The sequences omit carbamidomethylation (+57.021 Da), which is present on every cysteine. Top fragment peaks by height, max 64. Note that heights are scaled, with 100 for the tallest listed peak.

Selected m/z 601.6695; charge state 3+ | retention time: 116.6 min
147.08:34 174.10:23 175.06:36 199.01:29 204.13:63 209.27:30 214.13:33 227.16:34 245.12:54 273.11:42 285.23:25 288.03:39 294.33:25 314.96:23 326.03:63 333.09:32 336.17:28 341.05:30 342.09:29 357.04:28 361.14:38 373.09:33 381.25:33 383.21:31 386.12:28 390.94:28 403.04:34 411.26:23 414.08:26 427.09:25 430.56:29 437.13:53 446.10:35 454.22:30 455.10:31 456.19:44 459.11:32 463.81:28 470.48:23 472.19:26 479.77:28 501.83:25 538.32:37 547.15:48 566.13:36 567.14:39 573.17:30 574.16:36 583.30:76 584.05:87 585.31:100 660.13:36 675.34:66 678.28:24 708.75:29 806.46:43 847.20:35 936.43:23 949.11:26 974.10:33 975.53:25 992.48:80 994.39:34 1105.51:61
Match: SSLLLAILGEMQTLEGK
Probability: 0.98
Molecular formula: C79H139N19O26S; Theoretical neutral mass: 1801.9859 Da; Mass error: +0.4 ppm; Share of listed intensity explained: 28%; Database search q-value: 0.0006; Organism: Homo sapiens; Measured neutral mass: 1801.987 Da; Order not shown by the fragments: L4-A6, G9-E10
Marked peaks:
147.08 34 y1
174.10 23 none
175.06 36 b2
199.01 29 none
204.13 63 y2
209.27 30 none
214.13 33 none
227.16 34 none
245.12 54 none
273.11 42 none
285.23 25 none
288.03 39 b3
294.33 25 none
314.96 23 none
326.03 63 none
333.09 32 y3
336.17 28 none
341.05 30 none
342.09 29 none
357.04 28 none
361.14 38 none
373.09 33 none
381.25 33 none
383.21 31 b4-H2O
386.12 28 none
390.94 28 none
403.04 34 none
411.26 23 none
414.08 26 none
427.09 25 none
430.56 29 none
437.13 53 none
446.10 35 y4
454.22 30 none
455.10 31 none
456.19 44 none
459.11 32 none
463.81 28 none
470.48 23 none
472.19 26 none
479.77 28 none
501.83 25 none
538.32 37 none
547.15 48 y5
566.13 36 none
567.14 39 none
573.17 30 none
574.16 36 none
583.30 76 none
584.05 87 none
585.31 100 b6
660.13 36 none
675.34 66 y6
678.28 24 none
708.75 29 none
806.46 43 y7
847.20 35 none
936.43 23 none
949.11 26 none
974.10 33 none
975.53 25 none
992.48 80 y9
994.39 34 none
1105.51 61 y10

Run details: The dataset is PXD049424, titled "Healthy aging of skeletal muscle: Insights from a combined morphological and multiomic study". Taxonomy: Homo sapiens. Sample details: material: skeletal muscle biopsy; clinical group: healthy (no neuromuscular disorder); extract: whole tissue protein lysate, tryptic digest. The digesting enzyme was trypsin. The measurements used Orbitrap Fusion Lumos as the mass spectrometer and HCD for fragmentation. The fragment scans are low resolution (about ±0.5 m/z).